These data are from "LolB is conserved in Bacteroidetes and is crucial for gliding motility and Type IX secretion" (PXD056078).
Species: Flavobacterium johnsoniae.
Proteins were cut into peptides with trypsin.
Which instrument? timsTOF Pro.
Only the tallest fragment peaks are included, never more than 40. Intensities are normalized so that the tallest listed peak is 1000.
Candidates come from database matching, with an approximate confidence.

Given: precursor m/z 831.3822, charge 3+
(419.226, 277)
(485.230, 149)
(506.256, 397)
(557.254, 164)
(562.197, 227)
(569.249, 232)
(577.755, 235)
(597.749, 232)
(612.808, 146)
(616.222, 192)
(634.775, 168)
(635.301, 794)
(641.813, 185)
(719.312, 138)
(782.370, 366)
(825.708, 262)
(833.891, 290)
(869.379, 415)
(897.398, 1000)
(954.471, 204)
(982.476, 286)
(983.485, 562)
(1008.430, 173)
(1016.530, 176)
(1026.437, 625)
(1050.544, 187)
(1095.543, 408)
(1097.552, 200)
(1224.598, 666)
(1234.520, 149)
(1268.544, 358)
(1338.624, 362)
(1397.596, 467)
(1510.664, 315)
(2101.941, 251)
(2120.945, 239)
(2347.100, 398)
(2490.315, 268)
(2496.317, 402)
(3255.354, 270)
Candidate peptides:
* EIET[Dehydrated]YHNLLEGGQEDFESSGAGK: possible
* E[Dehydrated]IETYHNLLEGGQEDFESSGAGK: unlikely
* EIE[Dehydrated]TYHNLLEGGQEDFESSGAGK: unlikely
Precursor neutral mass: 2491.125 Da
Fragment matches (first sequence):
(419.226, 277) y5
(485.230, 149) unknown
(506.256, 397) y6
(557.254, 164) unknown
(562.197, 227) unknown
(569.249, 232) y11-NH3²⁺
(577.755, 235) y11²⁺
(597.749, 232) y12-NH3²⁺
(612.808, 146) b10²⁺
(616.222, 192) unknown
(634.775, 168) y13²⁺
(635.301, 794) y7
(641.813, 185) unknown
(719.312, 138) unknown
(782.370, 366) y8
(825.708, 262) parent-NH3³⁺
(833.891, 290) unknown
(869.379, 415) b7
(897.398, 1000) y9
(954.471, 204) a8
(982.476, 286) b8
(983.485, 562) unknown
(1008.430, 173) y10-H2O
(1016.530, 176) unknown
(1026.437, 625) y10
(1050.544, 187) unknown
(1095.543, 408) b9
(1097.552, 200) unknown
(1224.598, 666) b10
(1234.520, 149) unknown
(1268.544, 358) y13
(1338.624, 362) b12
(1397.596, 467) y14
(1510.664, 315) y15
(2101.941, 251) unknown
(2120.945, 239) y20
(2347.100, 398) unknown
(2490.315, 268) unknown
(2496.317, 402) unknown
(3255.354, 270) unknown